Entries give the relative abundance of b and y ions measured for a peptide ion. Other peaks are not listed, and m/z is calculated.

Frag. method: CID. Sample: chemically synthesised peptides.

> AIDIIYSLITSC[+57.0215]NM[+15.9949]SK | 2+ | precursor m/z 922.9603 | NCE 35
300.155 4 b3
381.180 3 y3
413.239 10 b4
495.223 11 y4
526.324 10 b5
535.254 1 y9 2+
655.254 40 y5
660.302 1 y11 2+
689.387 11 b6
716.844 1 y12 2+
742.286 95 y6
773.386 3 y13 2+
776.419 14 b7
830.900 1 y14 2+
843.333 100 y7
887.442 5 y15 2+
889.503 35 b8
956.418 58 y8
1002.587 44 b9
1069.502 17 y9
1103.635 45 b10
1156.534 31 y10
1190.667 7 b11
1319.597 24 y11
1350.697 2 b12
1432.681 6 y12
1464.740 2 b13
1545.765 1 y13
1611.776 6 b14
1660.792 1 y14
1698.808 3 b15

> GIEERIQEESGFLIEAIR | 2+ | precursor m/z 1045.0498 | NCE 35
300.155 1 b3
359.240 9 y3
429.198 1 b4
488.283 4 y4
503.290 1 y9 2+
585.299 8 b5
586.283 1 b10 2+
601.367 4 y5
614.794 2 b11 2+
632.333 1 y11 2+
688.328 2 b12 2+
696.362 1 y12 2+
698.383 3 b6
714.451 6 y6
744.870 2 b13 2+
752.904 1 y13 2+
801.412 1 b14 2+
826.442 8 b7
830.954 41 y14 2+
861.519 4 y7
865.933 2 b15 2+
895.476 100 y15 2+
901.452 1 b16 2+
918.541 12 y8
955.484 27 b8
957.994 1 b17 2+
959.997 4 y16 2+
1005.573 42 y9
1016.539 5 y17 2+
1084.527 21 b9
1134.615 37 y10
1171.559 5 b10
1228.580 5 b11
1263.658 16 y11
1375.649 11 b12
1391.717 18 y12
1488.733 12 b13
1504.801 24 y13
1601.817 10 b14
1660.902 1 y14
1730.859 28 b15
1801.897 5 b16
1914.981 19 b17
1918.987 1 y16

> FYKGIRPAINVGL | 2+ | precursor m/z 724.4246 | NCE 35
288.192 1 y3
311.139 4 b2
383.224 1 b6 2+
402.235 3 y4
420.259 1 y8 2+
431.750 1 b7 2+
439.234 2 b3
467.269 3 b8 2+
496.255 5 b4
505.311 1 y10 2+
515.319 2 y5
523.811 5 b9 2+
569.359 25 y11 2+
580.832 50 b10 2+
586.356 1 y6
609.340 14 b5
630.367 100 b11 2+
650.890 9 y12 2+
658.877 31 b12 2+
683.409 15 y7
765.441 30 b6
839.510 18 y8
862.493 1 b7
933.531 6 b8
952.594 5 y9
1009.615 44 y10
1046.615 26 b9
1137.710 9 y11
1160.657 12 b10
1259.726 2 b11
1300.774 1 y12
1316.747 1 b12

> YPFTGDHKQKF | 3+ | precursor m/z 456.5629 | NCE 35
166.086 5 y1
261.123 12 b2
275.671 1 y4 2+
294.181 1 y2
344.200 68 y5 2+
401.714 7 y6 2+
408.192 1 b3
409.677 2 b7 2+
422.240 3 y3
430.225 3 y7 2+
473.725 2 b8 2+
480.749 8 y8 2+
509.239 1 b4
537.754 1 b9 2+
550.335 2 y4
554.283 43 y9 2+
566.261 1 b5
601.801 11 b10 2+
602.809 100 y10 2+
681.288 21 b6
687.394 3 y5
802.421 1 y6
818.347 1 b7
859.442 1 y7
946.442 1 b8
960.490 1 y8
1074.500 1 b9
1107.558 1 y9

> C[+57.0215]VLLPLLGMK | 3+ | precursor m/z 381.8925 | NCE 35
147.113 4 y1
168.091 1 y3 2+
260.106 33 b2
278.153 1 y2
281.175 1 y5 2+
335.175 1 y3
373.190 100 b3
386.243 1 y7 2+
442.786 1 y8 2+
448.259 1 y4
486.274 35 b4
492.320 1 y9 2+
561.343 1 y5
583.327 1 b5
696.411 1 b6
771.480 1 y7
866.517 1 b8
884.564 1 y8